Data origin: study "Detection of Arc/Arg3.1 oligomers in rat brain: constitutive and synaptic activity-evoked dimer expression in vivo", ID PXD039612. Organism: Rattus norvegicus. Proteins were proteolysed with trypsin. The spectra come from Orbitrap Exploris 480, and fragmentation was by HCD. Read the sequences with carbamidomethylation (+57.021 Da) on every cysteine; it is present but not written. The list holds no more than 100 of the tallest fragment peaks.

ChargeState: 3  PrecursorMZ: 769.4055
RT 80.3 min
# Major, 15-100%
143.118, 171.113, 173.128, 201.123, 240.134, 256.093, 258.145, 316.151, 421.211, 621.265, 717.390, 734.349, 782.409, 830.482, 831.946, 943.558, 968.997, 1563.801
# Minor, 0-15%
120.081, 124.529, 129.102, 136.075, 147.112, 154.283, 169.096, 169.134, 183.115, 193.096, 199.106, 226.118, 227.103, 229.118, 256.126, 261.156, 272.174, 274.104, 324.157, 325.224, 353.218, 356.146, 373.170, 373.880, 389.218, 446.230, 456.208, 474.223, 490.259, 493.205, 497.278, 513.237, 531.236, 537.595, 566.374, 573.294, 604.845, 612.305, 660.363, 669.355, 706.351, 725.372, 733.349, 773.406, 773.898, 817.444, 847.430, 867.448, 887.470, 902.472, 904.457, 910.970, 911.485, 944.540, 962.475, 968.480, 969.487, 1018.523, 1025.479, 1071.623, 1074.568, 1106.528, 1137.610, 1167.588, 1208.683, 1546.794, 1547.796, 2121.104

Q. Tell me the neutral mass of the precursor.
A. 2305.195 Da. Working: subtract the proton mass 1.00728 from the m/z, then multiply by 3.

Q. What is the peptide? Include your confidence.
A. GLSLDSAVPEEHQILGGLTQNK, probability 0.99

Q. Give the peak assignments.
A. y14(2+) (782.409), y14 (1563.801), a2 (143.118), internal-LS-28 (173.128), y7 (717.390), b3 (258.145), y8 (830.482), internal-PEEHQI (734.349), b2 (171.113), y15(2+) (831.946), internal-DSA-18 (256.093), internal-LS (201.123), y9 (943.558), b3-18 (240.134), internal-PEEHQ (621.265), internal-SLD (316.151), y4 (490.259), y11 (1208.683), y1-18 (129.102), b10 (969.487), y18(2+) (968.480), y14-17(2+) (773.898), internal-PEEH (493.205), y10 (1071.623), internal-DSA (274.104), y2 (261.156), y17(2+) (910.970), internal-PE (227.103), internal-PE-28 (199.106), y11(2+) (604.845), b4-18 (353.218), y12(2+) (669.355), internal-DSAV (373.170), y17-17(2+) (902.472), y3 (389.218), internal-PEE (356.146), b6 (573.294), y14-18(2+) (773.406), y14-17 M+1 (1547.796), y14-17 (1546.794), y6 (660.363), y16(2+) (867.448), internal-LD (229.118), b8-18 (725.372), y1 (147.112)

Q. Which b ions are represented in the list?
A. b2, b3, b6 and b10.

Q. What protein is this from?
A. Tryptophan 5-hydroxylase 2 (Tph2, Q8CGU9), residues 17 to 38.

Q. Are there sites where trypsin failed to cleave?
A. Missed sites: 0.